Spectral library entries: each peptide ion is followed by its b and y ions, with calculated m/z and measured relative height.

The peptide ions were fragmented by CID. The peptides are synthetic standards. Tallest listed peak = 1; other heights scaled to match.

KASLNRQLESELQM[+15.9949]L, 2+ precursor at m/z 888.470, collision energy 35
279.1373	0.10 (y2)
287.1714	0.01 (b3)
400.2554	0.03 (b4)
407.1959	0.10 (y3)
456.2747	0.04 (b8++)
514.2984	0.02 (b5)
520.2800	0.17 (y4)
564.3120	0.04 (b10++)
628.8333	0.16 (b11++)
649.3225	0.04 (y5)
670.3995	0.19 (b6)
685.3754	0.28 (b12++)
688.8456	0.02 (y11++)
736.3546	0.19 (y6)
745.3876	0.01 (y12++)
749.4046	0.86 (b13++)
788.9036	0.02 (y13++)
798.4581	0.17 (b7)
822.9223	0.99 (b14++)
824.4222	0.18 (y14++)
865.3972	0.17 (y7)
911.5421	0.40 (b8)
978.4812	0.06 (y8)
1040.5847	1.00 (b9)
1106.5398	0.04 (y9)
1127.6167	0.18 (b10)
1256.6593	0.64 (b11)
1262.6409	0.05 (y10)
1369.7434	0.73 (b12)
1376.6838	0.06 (y11)
1489.7679	0.03 (y12)
1497.8020	0.29 (b13)
1576.7999	0.07 (y13)
1647.8370	0.04 (y14)

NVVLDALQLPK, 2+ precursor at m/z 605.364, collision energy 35
214.1186	0.21 (b2)
244.1656	0.22 (y2)
313.1870	0.35 (b3)
335.2183	0.01 (y6++)
357.2496	0.29 (y3)
392.7318	0.01 (y7++)
426.2711	0.12 (b4)
449.2738	0.01 (y8++)
485.3082	0.20 (y4)
498.8080	0.07 (y9++)
541.2980	0.06 (b5)
548.3422	0.02 (y10++)
598.3923	0.07 (y5)
612.3351	0.05 (b6)
669.4294	0.09 (y6)
725.4192	0.17 (b7)
784.4564	0.40 (y7)
853.4778	0.24 (b8)
897.5404	0.73 (y8)
966.5618	0.34 (b9)
996.6088	1.00 (y9)
1063.6146	0.02 (b10)
1095.6772	0.01 (y10)

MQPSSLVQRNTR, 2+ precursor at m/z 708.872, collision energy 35
260.1064	0.17 (b2)
276.1666	0.06 (y2)
357.1591	0.07 (b3)
387.2225	0.04 (y6++)
390.2096	0.15 (y3)
444.1911	0.04 (b4)
487.2805	0.10 (y8++)
514.2713	0.02 (b9++)
531.2231	0.08 (b5)
546.3107	0.07 (y4)
579.3229	1.00 (y10++)
643.3522	0.23 (y11++)
644.3073	0.33 (b6)
674.3693	0.13 (y5)
743.3756	0.07 (b7)
773.4377	0.06 (y6)
871.4342	0.03 (b8)
886.5217	0.06 (y7)
973.5538	0.05 (y8)
1027.5353	0.11 (b9)
1060.5858	0.07 (y9)
1141.5782	0.39 (b10)
1157.6385	0.27 (y10)
1242.6260	0.26 (b11)